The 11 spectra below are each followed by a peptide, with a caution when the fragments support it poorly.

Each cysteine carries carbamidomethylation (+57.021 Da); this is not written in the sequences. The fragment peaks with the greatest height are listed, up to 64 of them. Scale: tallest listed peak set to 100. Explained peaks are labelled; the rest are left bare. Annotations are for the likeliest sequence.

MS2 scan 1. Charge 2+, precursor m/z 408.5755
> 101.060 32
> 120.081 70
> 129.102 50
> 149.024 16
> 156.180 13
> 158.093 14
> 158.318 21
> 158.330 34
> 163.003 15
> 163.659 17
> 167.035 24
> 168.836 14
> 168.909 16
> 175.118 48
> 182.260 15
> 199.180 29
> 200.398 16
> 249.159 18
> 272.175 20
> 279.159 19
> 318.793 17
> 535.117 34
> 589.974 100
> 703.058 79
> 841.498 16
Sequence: no confident match

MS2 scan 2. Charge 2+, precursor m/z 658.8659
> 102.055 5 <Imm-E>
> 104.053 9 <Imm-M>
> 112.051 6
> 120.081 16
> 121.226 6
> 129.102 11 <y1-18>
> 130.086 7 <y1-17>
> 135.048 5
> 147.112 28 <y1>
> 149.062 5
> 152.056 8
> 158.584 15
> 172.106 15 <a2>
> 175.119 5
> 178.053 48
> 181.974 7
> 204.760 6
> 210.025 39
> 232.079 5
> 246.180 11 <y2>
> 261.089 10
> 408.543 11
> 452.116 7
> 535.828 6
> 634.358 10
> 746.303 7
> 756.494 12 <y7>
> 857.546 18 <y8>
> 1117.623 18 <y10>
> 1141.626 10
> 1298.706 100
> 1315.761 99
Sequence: QAMETVINALVK [90%]
Chemical formula: C57H101N15O18S
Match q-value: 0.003

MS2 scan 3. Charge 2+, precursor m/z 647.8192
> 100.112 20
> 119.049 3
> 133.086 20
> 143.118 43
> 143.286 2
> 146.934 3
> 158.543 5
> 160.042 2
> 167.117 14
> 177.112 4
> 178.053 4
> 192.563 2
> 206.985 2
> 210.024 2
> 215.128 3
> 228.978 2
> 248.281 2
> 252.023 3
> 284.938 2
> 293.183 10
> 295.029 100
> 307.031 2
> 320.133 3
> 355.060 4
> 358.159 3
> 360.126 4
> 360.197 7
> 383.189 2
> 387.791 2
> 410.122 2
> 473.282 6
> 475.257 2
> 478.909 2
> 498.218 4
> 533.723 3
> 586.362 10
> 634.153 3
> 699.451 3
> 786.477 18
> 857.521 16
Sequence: unidentified

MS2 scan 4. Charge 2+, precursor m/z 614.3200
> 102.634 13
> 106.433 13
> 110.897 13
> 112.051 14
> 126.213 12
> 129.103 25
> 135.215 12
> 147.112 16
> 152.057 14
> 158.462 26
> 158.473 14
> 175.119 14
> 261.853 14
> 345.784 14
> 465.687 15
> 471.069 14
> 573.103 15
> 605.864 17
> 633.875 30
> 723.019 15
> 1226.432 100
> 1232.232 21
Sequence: not identified

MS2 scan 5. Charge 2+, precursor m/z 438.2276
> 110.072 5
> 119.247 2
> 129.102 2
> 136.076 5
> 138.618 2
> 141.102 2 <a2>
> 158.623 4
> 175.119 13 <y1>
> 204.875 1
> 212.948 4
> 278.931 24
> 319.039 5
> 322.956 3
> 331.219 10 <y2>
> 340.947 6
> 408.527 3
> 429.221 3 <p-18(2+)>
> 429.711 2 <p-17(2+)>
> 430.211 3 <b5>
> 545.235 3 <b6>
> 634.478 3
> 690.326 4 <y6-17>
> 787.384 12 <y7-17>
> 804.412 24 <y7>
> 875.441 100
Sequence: APGFGDRR [85%]; or anything else [15%]
Chemical formula: C37H58N14O11
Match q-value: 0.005

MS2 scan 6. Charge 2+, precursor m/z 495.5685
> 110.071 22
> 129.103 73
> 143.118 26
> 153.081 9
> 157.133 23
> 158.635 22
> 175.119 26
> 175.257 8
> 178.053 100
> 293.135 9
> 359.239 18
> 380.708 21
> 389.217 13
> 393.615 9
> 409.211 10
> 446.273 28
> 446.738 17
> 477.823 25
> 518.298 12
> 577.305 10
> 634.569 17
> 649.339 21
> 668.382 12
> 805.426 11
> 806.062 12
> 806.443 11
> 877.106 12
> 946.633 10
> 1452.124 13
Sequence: unknown

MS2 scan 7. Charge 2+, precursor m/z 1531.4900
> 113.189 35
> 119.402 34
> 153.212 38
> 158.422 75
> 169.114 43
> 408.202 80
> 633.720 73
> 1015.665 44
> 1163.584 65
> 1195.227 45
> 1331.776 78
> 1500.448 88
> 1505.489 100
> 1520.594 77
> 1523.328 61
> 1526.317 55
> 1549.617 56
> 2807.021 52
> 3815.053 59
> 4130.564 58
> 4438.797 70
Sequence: not identified

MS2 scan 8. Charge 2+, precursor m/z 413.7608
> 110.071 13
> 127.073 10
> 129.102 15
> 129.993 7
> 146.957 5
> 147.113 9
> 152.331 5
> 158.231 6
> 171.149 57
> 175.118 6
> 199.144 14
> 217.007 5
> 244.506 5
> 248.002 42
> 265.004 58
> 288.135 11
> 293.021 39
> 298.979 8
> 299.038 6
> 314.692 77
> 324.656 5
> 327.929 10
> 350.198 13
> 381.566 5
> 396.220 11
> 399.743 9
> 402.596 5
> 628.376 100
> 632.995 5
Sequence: none found

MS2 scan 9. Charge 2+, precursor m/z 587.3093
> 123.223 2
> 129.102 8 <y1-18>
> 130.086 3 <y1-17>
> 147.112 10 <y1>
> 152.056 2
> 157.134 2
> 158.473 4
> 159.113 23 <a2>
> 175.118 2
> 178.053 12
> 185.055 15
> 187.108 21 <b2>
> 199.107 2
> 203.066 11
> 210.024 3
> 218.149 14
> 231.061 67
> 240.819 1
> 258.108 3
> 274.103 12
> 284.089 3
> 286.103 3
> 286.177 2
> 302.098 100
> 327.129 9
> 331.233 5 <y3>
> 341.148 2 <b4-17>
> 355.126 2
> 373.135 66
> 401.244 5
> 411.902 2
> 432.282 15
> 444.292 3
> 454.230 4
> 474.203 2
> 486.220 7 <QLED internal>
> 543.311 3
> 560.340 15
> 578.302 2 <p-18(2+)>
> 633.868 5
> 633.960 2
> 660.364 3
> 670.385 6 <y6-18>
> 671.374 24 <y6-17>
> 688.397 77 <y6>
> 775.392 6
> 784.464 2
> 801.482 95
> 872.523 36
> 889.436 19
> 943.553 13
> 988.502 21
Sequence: VSNGQLEDALK [35%]; or anything else [65%]

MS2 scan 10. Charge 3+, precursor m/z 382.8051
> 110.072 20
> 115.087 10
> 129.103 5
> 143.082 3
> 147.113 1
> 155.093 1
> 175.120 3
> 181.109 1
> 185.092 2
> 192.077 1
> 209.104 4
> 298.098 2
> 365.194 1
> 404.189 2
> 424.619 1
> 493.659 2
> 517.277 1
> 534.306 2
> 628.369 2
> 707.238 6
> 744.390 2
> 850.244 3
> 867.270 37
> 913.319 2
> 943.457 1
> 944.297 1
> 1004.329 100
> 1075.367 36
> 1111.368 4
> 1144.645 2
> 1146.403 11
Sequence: unassigned

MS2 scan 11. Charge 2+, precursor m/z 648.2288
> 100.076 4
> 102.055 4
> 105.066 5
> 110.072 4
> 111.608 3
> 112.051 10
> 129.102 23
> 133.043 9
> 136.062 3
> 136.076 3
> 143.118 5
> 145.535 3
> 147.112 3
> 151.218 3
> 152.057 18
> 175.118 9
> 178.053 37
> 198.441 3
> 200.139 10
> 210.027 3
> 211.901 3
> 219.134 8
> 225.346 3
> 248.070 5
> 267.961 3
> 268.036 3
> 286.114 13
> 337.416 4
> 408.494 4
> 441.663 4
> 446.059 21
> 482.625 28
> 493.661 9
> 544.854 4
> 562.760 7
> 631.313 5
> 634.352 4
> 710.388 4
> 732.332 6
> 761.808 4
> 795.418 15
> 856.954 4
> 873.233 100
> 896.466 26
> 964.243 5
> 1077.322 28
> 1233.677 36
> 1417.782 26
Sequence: not identified

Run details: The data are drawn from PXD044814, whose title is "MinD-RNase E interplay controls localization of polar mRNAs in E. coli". This sample is of Escherichia coli origin. Digestion enzyme: trypsin. Measurements were performed with Q Exactive Plus as the instrument. Processing: isotope clusters collapsed and converted to charge 1; other peaks left as measured.